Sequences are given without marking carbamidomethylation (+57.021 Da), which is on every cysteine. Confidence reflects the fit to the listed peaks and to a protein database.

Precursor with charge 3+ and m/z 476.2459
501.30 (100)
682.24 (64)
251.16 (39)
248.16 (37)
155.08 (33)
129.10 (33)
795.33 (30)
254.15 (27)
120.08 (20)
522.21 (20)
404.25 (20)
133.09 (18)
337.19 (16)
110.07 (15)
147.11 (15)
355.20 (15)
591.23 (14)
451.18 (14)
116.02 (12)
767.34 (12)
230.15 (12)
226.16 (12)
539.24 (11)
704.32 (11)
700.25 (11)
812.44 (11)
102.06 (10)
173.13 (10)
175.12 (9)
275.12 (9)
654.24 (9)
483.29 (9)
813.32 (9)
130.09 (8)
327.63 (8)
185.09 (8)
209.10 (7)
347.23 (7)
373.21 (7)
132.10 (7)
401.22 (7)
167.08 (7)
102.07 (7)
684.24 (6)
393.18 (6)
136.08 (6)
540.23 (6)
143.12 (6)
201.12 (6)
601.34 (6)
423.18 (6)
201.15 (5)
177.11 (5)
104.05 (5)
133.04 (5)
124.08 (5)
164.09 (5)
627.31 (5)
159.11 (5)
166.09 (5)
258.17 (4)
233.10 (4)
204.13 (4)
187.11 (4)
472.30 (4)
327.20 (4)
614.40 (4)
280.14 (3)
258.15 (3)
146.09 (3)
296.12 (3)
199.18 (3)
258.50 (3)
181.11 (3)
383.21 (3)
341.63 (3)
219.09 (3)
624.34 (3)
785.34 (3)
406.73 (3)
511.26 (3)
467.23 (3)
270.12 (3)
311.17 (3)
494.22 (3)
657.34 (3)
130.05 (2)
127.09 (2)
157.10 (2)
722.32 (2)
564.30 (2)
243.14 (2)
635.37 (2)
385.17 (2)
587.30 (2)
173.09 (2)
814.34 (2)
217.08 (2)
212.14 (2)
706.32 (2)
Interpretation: EMAHACLLPGVTK
How sure: 99%
Not ruled out: n/a
PTMs: only the fixed ones
Elemental formula: C61H103N17O18S2
Calculated monoisotopic mass: 1425.7108 Da
Explained intensity: 59%
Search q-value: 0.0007
Protein: Small ribosomal subunit protein uS14c (rps14, P06370)
Location: 85-97
Organism: Marchantia polymorpha
Precursor neutral mass: 1425.716 Da
Fragment annotation: a1 = 102.06 | imm(M) = 104.05 | imm(H) = 110.07 | internal-PG-28 = 127.09 | y1-18 = 129.10 | y1-17 = 130.09 | imm(C(cam)) = 133.04 | y1 = 147.11 | internal-PG = 155.08 | internal-GV = 157.10 | internal-VT-28 = 173.13 | internal-AH-28 = 181.11 | internal-VT = 201.12 | internal-AH = 209.10 | y2-18 = 230.15 | a2 = 233.10 | y2 = 248.16 | y5^2 = 251.16 | internal-PGV = 254.15 | internal-GVT = 258.15 | internal-AHA = 280.14 | b6-18^2 = 341.63 | y3 = 347.23 | internal-PGVT = 355.20 | y4 = 404.25 | b4-18 = 451.18 | y5-18 = 483.29 | y5 = 501.30 | b5-18 = 522.21 | b6-18 = 682.24 | b6 = 700.25 | b7-18 = 795.33

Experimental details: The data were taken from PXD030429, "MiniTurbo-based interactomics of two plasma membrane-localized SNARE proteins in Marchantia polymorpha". The sample analysed here came from Marchantia polymorpha. Proteolysis was carried out with trypsin. These are HCD spectra acquired on Q Exactive.